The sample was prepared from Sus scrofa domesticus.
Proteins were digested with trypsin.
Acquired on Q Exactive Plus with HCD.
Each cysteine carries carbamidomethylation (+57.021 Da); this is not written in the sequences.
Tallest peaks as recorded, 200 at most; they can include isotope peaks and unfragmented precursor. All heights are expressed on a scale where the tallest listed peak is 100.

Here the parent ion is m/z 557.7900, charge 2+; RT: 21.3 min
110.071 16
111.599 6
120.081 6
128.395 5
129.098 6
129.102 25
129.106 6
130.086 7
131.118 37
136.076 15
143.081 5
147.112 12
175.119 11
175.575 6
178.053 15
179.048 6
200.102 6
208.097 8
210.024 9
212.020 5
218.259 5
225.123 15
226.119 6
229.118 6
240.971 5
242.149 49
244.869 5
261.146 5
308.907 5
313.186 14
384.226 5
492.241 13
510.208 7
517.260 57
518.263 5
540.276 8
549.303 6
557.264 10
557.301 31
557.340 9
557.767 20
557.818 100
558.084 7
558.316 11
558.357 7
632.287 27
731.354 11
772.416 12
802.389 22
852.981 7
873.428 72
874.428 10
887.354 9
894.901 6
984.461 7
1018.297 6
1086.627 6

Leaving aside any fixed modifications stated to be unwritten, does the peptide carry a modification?
Nope.

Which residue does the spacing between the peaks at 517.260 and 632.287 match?
They sit 115.027 apart, and that matches aspartate (D) (residue mass 115.027).

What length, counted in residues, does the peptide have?
11 residues in total.

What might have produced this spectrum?
- LQAAVDGPTDK	99%

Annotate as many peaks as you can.
147.112 y1, 517.260 y5, 632.287 y6, 731.354 y7, 802.389 y8, 873.428 y9, 242.149 b2, 313.186 b3, 384.226 b4, 129.102 y1-H2O, 130.086 y1-NH3, 984.461 y10-NH3, 492.241 y10-H2O++, 225.123 b2-NH3, 143.081 int(AA), 200.102 int(QA), 518.263 y5 13C, 874.428 y9 13C

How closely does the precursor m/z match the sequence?
Referenced to the computed m/z of 557.7906, the error is -1.0 ppm.

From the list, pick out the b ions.
b2, b3 and b4.